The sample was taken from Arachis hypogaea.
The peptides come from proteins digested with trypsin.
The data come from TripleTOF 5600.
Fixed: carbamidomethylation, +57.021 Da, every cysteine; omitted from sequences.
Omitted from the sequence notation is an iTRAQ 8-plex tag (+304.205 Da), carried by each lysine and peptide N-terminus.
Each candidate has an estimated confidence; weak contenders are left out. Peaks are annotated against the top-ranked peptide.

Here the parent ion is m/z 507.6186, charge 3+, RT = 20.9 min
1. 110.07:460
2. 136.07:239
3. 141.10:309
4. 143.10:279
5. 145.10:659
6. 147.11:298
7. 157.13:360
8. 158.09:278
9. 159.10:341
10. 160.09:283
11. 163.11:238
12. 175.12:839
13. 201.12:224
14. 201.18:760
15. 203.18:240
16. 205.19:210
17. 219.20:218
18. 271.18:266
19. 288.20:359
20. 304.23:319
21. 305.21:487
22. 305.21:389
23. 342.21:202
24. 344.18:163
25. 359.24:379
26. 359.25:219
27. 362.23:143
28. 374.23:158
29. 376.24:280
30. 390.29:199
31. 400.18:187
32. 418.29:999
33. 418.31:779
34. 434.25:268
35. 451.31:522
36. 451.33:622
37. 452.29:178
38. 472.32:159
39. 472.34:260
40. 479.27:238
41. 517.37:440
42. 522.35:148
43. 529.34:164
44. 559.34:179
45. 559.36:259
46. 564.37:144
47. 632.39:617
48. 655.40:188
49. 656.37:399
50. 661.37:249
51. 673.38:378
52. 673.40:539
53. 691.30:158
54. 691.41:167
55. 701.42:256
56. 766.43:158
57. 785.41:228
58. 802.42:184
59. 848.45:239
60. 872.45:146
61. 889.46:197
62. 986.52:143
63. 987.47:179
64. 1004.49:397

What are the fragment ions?
175.12 → y(1) +R
288.20 → y(2) +I
359.24 → y(3) +A
472.32 → y(4) +L
559.36 → y(5) +S
673.40 → y(6) +N
802.42 → y(7) +E
889.46 → y(8) +S
1004.49 → y(9) +D
418.29 → b(1) +L
517.37 → b(2) +V
632.39 → b(3) +D
848.45 → b(5) +SE
158.09 → y(1)-NH3
271.18 → y(2)-NH3
342.21 → y(3)-NH3
655.40 → y(6)-H2O
656.37 → y(6)-NH3
785.41 → y(7)-NH3
872.45 → y(8)-NH3
986.52 → y(9)-H2O
987.47 → y(9)-NH3
701.42 → b(4)-H2O
390.29 → a(1)
201.12 → int SL
305.21 → intact tag

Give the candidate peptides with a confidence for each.
LVDSENSLAIR
Estimated confidence: 99%
Competing matches: none found

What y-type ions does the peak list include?
y1, y2, y3, y4, y5, y6, y7, y8 and y9.

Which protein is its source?
Protein TPLATE (Ahy_B06g084846, A0A444YSY4), residues 208 to 218; number of other genes with the same peptide: 1.